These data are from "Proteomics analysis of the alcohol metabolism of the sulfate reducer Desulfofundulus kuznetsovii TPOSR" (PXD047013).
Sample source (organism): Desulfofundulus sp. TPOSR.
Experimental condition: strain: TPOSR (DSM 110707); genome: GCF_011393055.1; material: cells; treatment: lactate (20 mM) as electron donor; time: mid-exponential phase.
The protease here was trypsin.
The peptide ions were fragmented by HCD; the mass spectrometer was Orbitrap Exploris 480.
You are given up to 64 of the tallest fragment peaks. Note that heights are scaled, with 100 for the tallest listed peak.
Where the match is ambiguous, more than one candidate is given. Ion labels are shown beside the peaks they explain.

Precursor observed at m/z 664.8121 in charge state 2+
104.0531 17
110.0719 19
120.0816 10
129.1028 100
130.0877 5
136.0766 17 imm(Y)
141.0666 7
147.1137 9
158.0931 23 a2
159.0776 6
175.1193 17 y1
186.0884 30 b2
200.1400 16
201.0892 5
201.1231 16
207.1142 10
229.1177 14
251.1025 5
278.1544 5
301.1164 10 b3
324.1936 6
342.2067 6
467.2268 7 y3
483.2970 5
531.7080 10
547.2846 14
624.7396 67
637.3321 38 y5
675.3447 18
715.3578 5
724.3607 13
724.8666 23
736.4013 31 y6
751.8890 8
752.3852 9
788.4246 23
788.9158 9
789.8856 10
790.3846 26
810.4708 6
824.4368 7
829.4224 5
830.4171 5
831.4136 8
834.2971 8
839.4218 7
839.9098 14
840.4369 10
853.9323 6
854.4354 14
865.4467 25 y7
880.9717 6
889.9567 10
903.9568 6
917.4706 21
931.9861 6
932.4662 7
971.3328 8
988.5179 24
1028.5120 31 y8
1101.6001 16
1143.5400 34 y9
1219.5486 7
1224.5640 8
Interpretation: NADYEVGLYER, probability 99%
Mods: none
Molecular formula: C58H85N15O21
Monoisotopic mass: 1327.6044 Da
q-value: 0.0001
Protein match: N-acetylmuramoyl-L-alanine amidase (SAMN02745219_02472, A0A1M6J073)
Protein positions: 465-475
Measured neutral mass: 1327.610 Da
Stretches of unproven order: N1-A2, G7-L8, Y9-E10
Probable second peptide in the scan: EVLAEIQGSEVR/2 at m/z 665.36, with b2 229.1177, b3 342.2067, y5 547.2846, y6 675.3447, y8 917.4706, y9 988.5179, y10 1101.6001